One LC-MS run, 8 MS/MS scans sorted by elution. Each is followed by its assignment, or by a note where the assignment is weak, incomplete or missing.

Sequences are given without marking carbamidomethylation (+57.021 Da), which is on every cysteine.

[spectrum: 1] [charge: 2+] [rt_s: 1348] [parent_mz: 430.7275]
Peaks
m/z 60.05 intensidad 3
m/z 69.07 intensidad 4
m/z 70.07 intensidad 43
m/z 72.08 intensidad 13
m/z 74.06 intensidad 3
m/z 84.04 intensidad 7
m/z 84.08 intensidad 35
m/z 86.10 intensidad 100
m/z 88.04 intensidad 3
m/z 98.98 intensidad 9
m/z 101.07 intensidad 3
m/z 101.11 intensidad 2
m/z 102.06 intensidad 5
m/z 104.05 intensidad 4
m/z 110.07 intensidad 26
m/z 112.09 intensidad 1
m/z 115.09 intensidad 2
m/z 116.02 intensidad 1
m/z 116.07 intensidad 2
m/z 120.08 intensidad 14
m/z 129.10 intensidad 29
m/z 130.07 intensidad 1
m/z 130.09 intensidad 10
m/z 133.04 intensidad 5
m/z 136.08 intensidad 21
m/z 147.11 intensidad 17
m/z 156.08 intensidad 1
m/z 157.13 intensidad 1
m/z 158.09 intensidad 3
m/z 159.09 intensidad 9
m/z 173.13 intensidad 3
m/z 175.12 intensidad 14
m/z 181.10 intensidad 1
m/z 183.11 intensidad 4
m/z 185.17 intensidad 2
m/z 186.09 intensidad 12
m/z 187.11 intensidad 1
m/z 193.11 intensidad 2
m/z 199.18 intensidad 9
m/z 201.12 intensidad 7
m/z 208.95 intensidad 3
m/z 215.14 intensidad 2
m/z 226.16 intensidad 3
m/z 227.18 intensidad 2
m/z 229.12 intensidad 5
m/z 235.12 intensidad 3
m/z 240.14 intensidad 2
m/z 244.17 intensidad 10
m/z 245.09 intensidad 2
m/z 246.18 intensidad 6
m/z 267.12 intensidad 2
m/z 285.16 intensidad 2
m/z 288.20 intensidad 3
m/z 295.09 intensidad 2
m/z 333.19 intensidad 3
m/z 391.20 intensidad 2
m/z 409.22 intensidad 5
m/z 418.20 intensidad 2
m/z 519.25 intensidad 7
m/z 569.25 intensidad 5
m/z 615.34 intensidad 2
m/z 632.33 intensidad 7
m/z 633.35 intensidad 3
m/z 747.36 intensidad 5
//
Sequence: IDITNER
Confidence in the match: moderate, 80%
Explained peaks: 175.12: y1, 418.20: y3, 519.25: y4, 632.33: y5, 747.36: y6, 229.12: b2, 158.09: y1-NH3, 201.12: a2, 74.06: T immonium, 84.04: E-H2O immonium, 86.10: L/I immonium, 88.04: D immonium, 102.06: E immonium, 112.09: R-NH3 immonium

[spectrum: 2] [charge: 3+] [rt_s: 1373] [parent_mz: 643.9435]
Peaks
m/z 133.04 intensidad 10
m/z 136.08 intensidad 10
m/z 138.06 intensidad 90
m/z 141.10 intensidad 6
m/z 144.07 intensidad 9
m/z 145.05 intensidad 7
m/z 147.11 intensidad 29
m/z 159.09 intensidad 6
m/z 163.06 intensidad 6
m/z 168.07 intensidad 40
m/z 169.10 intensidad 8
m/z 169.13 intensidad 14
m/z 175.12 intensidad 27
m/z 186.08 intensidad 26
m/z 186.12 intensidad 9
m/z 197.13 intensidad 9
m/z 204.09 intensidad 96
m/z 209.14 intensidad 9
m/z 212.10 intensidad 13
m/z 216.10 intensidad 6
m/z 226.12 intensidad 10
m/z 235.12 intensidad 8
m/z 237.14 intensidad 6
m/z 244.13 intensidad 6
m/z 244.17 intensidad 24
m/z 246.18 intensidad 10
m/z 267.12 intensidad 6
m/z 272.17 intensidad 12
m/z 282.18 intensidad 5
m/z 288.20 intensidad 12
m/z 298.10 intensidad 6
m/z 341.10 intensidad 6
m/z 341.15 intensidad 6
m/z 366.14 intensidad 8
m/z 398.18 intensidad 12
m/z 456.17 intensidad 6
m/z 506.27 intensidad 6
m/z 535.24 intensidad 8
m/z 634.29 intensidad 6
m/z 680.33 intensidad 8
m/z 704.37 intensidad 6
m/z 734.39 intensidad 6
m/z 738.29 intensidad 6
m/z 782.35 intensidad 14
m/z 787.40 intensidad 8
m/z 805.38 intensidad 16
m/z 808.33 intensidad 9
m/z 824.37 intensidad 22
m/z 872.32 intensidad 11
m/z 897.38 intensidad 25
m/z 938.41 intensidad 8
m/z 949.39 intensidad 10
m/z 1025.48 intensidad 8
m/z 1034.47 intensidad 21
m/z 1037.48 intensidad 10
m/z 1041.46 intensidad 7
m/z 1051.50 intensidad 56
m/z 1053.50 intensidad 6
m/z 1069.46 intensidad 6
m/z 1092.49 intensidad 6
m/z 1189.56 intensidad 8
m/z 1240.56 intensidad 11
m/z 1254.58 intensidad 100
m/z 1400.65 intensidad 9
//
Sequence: not identified

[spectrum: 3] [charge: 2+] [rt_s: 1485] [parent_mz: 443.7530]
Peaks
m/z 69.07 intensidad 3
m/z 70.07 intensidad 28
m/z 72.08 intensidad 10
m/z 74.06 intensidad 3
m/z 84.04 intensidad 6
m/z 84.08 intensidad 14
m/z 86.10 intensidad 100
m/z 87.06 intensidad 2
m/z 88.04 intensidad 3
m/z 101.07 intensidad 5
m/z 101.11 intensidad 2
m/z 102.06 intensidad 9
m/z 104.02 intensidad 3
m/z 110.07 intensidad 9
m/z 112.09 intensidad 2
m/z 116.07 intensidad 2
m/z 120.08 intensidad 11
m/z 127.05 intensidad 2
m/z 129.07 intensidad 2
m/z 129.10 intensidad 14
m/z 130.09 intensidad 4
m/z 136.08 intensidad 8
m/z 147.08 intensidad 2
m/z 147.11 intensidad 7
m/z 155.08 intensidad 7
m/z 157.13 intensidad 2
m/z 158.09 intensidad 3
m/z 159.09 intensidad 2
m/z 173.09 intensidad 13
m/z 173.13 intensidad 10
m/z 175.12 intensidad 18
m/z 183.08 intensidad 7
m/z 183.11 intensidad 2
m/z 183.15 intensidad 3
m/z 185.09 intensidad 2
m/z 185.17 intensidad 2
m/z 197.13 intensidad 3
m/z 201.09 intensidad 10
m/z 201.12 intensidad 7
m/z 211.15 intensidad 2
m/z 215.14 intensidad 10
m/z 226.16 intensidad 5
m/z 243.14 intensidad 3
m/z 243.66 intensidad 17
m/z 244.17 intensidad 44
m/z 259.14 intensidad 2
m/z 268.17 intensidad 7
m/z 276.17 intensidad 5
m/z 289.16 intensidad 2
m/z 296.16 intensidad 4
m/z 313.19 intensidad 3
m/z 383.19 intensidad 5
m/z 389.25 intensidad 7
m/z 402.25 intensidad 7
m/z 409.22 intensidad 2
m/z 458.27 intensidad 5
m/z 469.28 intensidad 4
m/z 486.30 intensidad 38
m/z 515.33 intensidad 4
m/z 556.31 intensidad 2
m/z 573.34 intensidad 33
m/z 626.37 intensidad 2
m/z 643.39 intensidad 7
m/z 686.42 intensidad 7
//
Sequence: EAISPLTR
Confidence in the match: very high, 98%
Calculated mass: 885.4920 Da
Residues the ladder does not order: E1-A2
Explained peaks: 175.12: y1, 276.17: y2, 389.25: y3, 486.30: y4, 243.66: y4^2, 573.34: y5, 686.42: y6, 201.09: b2, 158.09: y1-NH3, 259.14: y2-NH3, 469.28: y4-NH3, 556.31: y5-NH3, 183.08: b2-H2O, 296.16: b3-H2O, 383.19: b4-H2O, 102.06: a1, 173.09: a2, 173.13: IS-CO internal, 183.11: IS-H2O internal, 183.15: PL-CO internal, 185.09: SP internal, 197.13: LT-H2O internal, 201.12: IS internal, 211.15: PL internal, 215.14: LT internal, 70.07: P immonium, 74.06: T immonium, 84.04: E-H2O immonium, 86.10: L/I immonium, 112.09: R-NH3 immonium

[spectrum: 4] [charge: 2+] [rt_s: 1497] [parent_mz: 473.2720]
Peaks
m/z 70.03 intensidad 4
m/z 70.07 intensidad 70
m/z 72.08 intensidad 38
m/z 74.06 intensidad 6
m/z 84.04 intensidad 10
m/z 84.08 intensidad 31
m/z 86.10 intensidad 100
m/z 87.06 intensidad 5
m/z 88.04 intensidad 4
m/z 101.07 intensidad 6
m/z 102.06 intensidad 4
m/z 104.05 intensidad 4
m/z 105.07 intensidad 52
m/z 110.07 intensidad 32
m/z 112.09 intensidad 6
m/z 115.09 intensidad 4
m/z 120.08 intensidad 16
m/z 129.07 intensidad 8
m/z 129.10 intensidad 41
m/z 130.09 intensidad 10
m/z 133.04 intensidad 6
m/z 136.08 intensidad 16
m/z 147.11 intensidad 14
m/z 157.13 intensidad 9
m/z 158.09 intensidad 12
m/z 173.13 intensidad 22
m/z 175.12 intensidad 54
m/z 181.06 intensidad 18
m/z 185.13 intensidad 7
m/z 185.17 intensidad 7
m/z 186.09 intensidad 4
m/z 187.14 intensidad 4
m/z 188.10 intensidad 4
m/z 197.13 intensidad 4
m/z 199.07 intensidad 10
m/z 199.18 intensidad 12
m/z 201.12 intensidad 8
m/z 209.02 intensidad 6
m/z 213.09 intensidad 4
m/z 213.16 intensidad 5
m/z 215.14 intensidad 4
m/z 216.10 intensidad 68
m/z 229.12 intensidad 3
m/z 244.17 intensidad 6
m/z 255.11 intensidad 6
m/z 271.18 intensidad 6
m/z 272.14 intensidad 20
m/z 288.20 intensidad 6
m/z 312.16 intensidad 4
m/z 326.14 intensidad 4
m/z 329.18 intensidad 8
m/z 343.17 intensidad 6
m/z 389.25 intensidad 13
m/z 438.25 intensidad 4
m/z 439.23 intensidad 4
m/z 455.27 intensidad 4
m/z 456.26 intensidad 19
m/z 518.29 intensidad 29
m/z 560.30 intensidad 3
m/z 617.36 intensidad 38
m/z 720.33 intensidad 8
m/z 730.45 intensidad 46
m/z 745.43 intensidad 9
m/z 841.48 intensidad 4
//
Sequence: SQLVETIR
Confidence in the match: high, 95%
Calculated mass: 944.5291 Da
Residues the ladder does not order: S1-Q2
Explained peaks: 175.12: y1, 288.20: y2, 389.25: y3, 518.29: y4, 617.36: y5, 730.45: y6, 216.10: b2, 329.18: b3, 158.09: y1-NH3, 271.18: y2-NH3, 841.48: y7-NH3, 199.07: b2-NH3, 312.16: b3-NH3, 188.10: a2, 185.17: LV-CO internal, 187.14: TI-CO internal, 197.13: TI-H2O internal, 201.12: VE-CO internal, 213.16: LV internal, 215.14: TI internal, 229.12: VE internal, 72.08: V immonium, 74.06: T immonium, 84.04: E-H2O immonium, 86.10: L/I immonium, 101.07: Q immonium, 102.06: E immonium, 112.09: R-NH3 immonium

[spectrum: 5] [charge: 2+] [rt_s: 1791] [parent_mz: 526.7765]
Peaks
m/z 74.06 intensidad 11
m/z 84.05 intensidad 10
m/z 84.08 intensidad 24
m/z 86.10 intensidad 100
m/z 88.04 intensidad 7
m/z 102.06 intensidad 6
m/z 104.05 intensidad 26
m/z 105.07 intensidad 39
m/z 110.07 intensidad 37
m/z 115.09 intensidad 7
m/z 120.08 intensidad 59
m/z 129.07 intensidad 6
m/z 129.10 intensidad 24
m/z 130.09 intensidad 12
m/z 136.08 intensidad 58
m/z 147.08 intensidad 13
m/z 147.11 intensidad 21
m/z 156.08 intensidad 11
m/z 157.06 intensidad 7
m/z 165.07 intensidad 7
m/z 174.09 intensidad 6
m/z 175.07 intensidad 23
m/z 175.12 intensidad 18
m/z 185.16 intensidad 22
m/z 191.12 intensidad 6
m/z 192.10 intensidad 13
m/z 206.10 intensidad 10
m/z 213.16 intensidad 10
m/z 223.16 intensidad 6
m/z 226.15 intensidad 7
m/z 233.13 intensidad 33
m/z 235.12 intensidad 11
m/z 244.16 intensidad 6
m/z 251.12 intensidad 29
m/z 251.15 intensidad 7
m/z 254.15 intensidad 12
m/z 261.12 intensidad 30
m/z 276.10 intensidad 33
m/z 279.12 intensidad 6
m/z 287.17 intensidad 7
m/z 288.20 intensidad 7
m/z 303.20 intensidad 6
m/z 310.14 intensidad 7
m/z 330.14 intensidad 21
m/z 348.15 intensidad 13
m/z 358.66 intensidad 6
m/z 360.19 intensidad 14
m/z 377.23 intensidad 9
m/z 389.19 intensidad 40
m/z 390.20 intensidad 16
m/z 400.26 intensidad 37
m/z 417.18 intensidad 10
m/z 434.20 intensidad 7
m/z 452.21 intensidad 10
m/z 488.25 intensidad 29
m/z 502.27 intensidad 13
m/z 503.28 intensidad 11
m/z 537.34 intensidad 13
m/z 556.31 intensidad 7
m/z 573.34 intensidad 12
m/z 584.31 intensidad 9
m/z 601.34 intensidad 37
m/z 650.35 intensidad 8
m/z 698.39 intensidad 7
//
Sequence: not identified

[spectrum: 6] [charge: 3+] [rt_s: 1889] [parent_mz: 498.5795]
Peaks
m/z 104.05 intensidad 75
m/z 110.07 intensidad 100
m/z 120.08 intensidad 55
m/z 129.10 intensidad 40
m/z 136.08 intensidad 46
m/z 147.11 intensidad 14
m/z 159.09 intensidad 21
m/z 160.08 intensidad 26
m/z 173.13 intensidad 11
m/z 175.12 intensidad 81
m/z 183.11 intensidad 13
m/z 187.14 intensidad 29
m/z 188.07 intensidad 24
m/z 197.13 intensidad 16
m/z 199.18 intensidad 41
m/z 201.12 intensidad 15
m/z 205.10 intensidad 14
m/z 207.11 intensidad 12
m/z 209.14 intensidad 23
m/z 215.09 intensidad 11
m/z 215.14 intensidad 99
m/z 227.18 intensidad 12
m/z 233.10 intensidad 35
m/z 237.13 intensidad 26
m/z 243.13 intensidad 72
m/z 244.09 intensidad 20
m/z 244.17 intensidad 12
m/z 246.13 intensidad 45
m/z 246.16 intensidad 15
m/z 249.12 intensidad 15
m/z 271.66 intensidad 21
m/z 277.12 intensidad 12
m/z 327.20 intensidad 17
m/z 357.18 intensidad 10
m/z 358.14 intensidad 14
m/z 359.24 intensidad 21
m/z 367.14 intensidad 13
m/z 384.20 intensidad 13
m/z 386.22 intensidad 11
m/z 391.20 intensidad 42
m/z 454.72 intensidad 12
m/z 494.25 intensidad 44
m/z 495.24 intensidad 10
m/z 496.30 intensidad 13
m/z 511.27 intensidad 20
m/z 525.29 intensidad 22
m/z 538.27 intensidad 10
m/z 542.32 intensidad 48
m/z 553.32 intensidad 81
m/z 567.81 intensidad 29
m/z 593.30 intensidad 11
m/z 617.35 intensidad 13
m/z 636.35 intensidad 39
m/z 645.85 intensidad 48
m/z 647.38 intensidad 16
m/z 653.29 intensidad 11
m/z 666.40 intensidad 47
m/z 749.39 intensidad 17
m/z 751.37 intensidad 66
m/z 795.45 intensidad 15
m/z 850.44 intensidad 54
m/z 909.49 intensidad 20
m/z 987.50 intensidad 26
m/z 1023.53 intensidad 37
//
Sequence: MEFVHVDYNAIR
Confidence in the match: high, 95%
Calculated mass: 1492.7133 Da
Protein: CUB domain protein (M513_10406, A0A085LUP9)
Residues the ladder does not order: M1-V4, Y8-N9, A10-I11
Explained peaks: 175.12: y1, 359.24: y3, 636.35: y5, 751.37: y6, 850.44: y7, 987.50: y8, 494.25: y8^2, 233.10: a2, 384.20: FVH internal, 104.05: M immonium, 110.07: H immonium, 120.08: F immonium, 136.08: Y immonium

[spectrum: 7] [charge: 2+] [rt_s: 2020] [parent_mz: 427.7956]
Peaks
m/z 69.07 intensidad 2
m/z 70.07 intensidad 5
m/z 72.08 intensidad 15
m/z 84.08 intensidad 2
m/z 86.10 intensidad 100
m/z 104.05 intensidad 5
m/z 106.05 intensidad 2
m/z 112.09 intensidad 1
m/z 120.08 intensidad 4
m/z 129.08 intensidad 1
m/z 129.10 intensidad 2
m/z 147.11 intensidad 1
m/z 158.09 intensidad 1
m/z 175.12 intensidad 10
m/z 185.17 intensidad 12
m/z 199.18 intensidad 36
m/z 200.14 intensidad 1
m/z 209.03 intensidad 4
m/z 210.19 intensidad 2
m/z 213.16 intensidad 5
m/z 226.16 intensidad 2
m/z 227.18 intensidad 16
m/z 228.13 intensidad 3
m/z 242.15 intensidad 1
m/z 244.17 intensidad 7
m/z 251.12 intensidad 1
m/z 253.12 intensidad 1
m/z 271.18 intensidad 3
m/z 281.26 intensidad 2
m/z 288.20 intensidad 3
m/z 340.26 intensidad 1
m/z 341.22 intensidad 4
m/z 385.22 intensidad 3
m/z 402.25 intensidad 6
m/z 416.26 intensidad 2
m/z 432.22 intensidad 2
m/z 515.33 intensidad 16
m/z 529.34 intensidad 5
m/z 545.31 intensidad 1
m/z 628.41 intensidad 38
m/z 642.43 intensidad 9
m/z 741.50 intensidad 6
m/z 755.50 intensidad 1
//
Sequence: ILLINLR
Confidence in the match: very high, 98%
Calculated mass: 853.5749 Da
Protein: Phosphotransferase (M513_04903, A0A085MA80)
Residues the ladder does not order: none
Explained peaks: 175.12: y1, 288.20: y2, 402.25: y3, 515.33: y4, 628.41: y5, 741.50: y6, 227.18: b2, 340.26: b3, 158.09: y1-NH3, 271.18: y2-NH3, 385.22: y3-NH3, 199.18: a2, 200.14: IN-CO internal, 228.13: IN internal, 341.22: LIN internal, 86.10: L/I immonium, 112.09: R-NH3 immonium

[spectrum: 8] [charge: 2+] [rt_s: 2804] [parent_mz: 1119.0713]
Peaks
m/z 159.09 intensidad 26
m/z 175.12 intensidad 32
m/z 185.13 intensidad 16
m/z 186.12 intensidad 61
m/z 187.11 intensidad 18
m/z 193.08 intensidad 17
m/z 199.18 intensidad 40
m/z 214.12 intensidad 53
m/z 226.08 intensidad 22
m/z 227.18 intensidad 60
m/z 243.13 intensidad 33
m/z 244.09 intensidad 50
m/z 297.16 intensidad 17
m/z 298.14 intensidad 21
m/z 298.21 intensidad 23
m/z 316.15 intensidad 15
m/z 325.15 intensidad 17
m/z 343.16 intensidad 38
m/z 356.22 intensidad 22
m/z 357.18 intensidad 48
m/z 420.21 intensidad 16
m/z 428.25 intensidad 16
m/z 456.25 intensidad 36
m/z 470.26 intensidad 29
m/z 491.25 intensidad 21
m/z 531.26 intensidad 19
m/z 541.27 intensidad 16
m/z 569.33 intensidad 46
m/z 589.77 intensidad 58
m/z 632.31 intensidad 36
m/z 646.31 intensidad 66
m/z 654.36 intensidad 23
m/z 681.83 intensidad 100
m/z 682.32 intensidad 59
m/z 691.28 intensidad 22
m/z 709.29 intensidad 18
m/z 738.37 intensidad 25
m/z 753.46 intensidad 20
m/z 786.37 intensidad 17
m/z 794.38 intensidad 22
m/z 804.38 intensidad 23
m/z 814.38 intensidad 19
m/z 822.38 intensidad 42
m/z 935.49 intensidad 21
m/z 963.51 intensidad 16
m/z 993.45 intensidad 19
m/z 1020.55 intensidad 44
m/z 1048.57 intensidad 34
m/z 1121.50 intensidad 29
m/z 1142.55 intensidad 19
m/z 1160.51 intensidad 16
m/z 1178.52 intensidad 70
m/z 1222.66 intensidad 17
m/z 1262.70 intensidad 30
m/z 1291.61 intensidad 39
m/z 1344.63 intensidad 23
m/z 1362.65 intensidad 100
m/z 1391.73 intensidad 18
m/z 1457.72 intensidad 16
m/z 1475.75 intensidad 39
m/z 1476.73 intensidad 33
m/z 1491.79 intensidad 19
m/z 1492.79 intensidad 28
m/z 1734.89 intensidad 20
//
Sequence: YGIGSACIGGGQGIAILLENVSS selected as M+1
Confidence in the match: high, 90%
Calculated mass: 2235.1205 Da
Residues the ladder does not order: Y1-C7, L17-V21
Explained peaks: 193.08: y2, 709.29: b7, 822.38: b8, 993.45: b11, 1121.50: b12, 1178.52: b13, 1291.61: b14, 1362.65: b15, 1475.75: b16, 531.26: b6-H2O, 691.28: b7-H2O, 804.38: b8-H2O, 1160.51: b13-H2O, 1344.63: b15-H2O, 1457.72: b16-H2O, 794.38: a8, 298.21: IAI internal, 325.15: ENV-H2O internal, 343.16: ENV internal, 356.22: LLE internal, 357.18: LEN internal, 456.25: LENV internal, 470.26: LLEN internal

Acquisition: Biological source: Trichuris suis. The study characterises N-glycans of the porcine whipworm Trichuris suis and tests their recognition by lectins, C-reactive protein and infected pig sera using a natural glycan microarray. The deposited LC-MS/MS run is a proteomic identification of a selected SDS-PAGE gel band from worm material. The protein sample was treated with trypsin for digestion. Recorded on Q Exactive.